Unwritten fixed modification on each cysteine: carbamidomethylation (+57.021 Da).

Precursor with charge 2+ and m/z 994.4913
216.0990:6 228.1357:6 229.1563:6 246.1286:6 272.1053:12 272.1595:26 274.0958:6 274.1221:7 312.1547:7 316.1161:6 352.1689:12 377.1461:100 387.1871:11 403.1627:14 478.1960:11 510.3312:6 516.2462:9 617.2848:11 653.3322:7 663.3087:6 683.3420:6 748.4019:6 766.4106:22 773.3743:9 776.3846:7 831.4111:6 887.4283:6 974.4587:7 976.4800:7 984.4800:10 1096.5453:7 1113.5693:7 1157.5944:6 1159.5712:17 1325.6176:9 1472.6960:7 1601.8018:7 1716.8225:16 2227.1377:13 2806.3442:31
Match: KACADATLSQITNNIDPVG - 60%
Measured neutral mass: 1986.968 Da
Peaks accounted for: 272.16 y3, 387.19 y4, 831.41 b8, 1157.59 y11, 1159.57 b11, 1601.80 b15, 1716.82 b16

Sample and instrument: Taxonomy: Mus musculus. Conditions of this sample: strain: NOD; material: pancreatic islets. Protease: trypsin. The instrument was timsTOF. Processing: isotope clusters collapsed and converted to charge 1; other peaks left as measured.